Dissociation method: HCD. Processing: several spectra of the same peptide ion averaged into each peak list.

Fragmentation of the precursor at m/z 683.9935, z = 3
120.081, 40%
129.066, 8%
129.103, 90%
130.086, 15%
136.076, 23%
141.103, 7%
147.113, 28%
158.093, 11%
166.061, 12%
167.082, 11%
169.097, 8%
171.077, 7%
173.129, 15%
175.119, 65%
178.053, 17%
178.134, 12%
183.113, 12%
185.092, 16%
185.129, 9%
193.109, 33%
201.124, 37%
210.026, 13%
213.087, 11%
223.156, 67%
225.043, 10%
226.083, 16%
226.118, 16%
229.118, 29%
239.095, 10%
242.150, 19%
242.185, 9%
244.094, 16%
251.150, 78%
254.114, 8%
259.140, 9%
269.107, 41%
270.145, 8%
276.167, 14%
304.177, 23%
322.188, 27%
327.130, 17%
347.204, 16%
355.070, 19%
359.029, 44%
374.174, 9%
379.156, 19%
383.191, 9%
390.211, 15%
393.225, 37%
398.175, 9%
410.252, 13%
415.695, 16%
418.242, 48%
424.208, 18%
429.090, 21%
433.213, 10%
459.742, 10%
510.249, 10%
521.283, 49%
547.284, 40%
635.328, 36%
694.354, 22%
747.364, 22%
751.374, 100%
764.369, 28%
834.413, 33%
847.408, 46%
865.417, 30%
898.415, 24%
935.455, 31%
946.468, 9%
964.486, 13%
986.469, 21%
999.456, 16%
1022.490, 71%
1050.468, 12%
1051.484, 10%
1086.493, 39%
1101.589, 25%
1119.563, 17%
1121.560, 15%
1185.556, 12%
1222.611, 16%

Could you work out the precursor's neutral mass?
The value is 2048.959 Da, the product of (m/z − 1.00728) and 3.

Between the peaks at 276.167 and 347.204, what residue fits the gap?
The peaks are 71.037 apart, matching alanine (A) with residue mass 71.037.

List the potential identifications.
HIAAQNETVSTM(+15.99)GFEAATR - 99%

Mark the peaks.
120.081 = Imm-F | 158.093 = y1-17 | 173.129 = int TV-28 | 175.119 = y1 | 183.113 = int TV-18 | 185.129 = int IA | 201.124 = int TV | 223.156 = a2 | 226.083 = int NE-18 | 244.094 = int NE | 251.150 = b2 | 259.140 = y2-17 | 276.167 = y2 | 304.177 = b3-18 | 322.188 = b3 | 347.204 = y3 | 374.174 = b7-17^2 | 393.225 = b4 | 418.242 = y4 | 424.208 = b8-18^2 | 433.213 = b8^2 | 521.283 = b5 | 547.284 = y5 | 635.328 = b6 | 694.354 = y6 | 751.374 = y7 | 764.369 = b7 | 834.413 = y8-64 | 847.408 = b8-18 | 865.417 = b8 | 898.415 = y8 | 935.455 = y9-64 | 946.468 = b9-18 | 964.486 = b9 | 999.456 = y9 | 1022.490 = y10-64 | 1086.493 = y10 | 1121.560 = y11-64 | 1185.556 = y11 | 1222.611 = y12-64

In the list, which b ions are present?
b2, b3, b4, b5, b6, b7, b8 and b9.

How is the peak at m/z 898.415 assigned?
m/z 898.415, ion y8, the last 8 residues (MGFEAATR), charge 1+.